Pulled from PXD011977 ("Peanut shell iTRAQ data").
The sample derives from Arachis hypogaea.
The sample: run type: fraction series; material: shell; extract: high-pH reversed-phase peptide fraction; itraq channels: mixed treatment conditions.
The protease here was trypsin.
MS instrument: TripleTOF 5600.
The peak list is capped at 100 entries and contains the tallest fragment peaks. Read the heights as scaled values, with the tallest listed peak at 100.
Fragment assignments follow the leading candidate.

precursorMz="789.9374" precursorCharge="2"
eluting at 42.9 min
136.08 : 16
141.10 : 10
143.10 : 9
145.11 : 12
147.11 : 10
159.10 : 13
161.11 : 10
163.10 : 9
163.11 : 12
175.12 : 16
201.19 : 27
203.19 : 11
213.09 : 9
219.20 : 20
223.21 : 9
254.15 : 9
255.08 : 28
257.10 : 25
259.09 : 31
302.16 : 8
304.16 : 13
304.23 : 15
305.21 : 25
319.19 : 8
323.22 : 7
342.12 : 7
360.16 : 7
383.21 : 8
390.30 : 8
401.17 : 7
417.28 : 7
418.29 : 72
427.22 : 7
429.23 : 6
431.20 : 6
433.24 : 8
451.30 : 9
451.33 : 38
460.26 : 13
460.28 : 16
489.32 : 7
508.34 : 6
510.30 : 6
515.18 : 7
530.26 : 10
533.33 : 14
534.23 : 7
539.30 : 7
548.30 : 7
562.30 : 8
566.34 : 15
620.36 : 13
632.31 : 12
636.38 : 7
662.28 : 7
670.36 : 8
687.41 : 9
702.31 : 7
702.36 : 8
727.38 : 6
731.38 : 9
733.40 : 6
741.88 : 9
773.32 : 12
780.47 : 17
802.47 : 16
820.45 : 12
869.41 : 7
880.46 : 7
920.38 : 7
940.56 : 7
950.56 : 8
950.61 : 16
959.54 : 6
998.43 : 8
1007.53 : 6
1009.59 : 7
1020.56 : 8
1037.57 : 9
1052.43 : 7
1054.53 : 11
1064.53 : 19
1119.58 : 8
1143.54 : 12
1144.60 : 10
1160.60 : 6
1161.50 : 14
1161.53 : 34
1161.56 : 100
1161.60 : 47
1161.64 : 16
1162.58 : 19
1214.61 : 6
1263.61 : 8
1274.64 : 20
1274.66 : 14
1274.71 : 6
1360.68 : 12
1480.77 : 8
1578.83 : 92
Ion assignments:
y1	175.12
y3	460.26
y5	632.31
y6	731.38
y9	1064.53
y10	1161.56
b1	418.29
b8	1119.58
y10-18	1143.54
a1	390.30
cleaved tag	305.21
ID: (+304.21)-LPGFEVGDWVR
Certainty: confident
Molecular formula: C67[13C]7H111N18[15N]O19
Precursor error: +5.9 ppm
Bonds covered: 6 of 10
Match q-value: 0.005